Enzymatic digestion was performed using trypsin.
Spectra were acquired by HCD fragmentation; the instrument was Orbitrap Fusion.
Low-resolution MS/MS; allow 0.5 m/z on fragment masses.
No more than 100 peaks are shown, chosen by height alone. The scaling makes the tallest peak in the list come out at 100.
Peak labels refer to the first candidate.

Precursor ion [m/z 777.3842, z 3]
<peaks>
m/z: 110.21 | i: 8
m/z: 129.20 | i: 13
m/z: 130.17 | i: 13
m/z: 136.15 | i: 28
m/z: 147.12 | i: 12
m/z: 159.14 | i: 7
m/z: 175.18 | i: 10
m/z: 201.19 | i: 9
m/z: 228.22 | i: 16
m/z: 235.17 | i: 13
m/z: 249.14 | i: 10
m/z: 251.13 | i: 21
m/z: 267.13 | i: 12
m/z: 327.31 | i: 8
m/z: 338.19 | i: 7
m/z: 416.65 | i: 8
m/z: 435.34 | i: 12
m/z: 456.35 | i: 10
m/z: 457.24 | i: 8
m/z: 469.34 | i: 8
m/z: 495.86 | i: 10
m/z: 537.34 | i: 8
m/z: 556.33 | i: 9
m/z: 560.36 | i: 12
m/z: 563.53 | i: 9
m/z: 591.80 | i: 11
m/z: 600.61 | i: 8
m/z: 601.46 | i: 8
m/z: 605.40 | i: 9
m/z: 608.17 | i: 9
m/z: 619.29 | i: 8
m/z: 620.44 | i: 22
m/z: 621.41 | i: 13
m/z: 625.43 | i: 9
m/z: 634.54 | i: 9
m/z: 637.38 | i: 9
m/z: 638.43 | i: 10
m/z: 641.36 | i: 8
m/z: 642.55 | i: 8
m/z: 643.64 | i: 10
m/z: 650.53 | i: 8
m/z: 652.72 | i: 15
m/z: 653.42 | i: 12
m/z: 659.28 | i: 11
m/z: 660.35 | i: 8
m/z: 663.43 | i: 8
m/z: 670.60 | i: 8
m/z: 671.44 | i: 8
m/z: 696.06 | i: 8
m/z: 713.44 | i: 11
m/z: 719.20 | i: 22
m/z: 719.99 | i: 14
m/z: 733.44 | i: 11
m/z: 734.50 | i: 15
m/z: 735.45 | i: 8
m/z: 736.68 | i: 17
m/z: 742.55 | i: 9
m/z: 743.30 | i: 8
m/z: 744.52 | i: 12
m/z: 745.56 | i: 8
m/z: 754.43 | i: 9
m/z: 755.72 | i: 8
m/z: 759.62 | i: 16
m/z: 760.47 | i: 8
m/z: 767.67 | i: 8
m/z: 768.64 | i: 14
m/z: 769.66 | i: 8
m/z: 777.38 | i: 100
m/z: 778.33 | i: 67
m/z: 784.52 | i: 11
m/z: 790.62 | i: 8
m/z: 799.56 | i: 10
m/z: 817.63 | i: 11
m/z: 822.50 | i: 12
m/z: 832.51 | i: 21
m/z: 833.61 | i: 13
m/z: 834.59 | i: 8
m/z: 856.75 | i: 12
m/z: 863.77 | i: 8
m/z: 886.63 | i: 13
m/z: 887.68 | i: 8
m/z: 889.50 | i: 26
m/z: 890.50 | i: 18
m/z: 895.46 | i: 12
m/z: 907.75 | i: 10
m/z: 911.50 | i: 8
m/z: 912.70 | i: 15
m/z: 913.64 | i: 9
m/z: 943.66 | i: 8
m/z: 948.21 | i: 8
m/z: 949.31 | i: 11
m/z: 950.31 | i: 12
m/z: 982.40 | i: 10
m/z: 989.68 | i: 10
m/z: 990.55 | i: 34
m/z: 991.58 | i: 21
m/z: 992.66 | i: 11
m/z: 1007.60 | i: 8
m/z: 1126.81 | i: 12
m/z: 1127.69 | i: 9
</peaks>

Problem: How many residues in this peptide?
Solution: Peptide length = 23 residues.

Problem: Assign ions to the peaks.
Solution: 175.18 = y1 | 338.19 = y2 | 435.34 = y3 | 620.44 = y5 | 735.45 = y6 | 832.51 = y7 | 889.50 = y8 | 990.55 = y9 | 495.86 = y9^2 | 228.22 = b2 | 327.31 = b3 | 469.34 = b5 | 556.33 = b6 | 136.15 = immonium Y | 833.61 = y7 13C | 890.50 = y8 13C | 991.58 = y9 13C

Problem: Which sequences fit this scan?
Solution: LNVAASNLANADSVTGPDGQPYR
Conf.: almost certain

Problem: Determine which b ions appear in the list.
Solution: b2, b3, b5 and b6.

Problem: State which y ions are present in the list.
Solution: y1, y2, y3, y5, y6, y7, y8 and y9.

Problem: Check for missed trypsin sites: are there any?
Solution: Missed cleavages: none.

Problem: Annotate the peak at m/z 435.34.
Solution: Peak at m/z 435.34, assigned y3: the last 3 residues (PYR), charge 1+.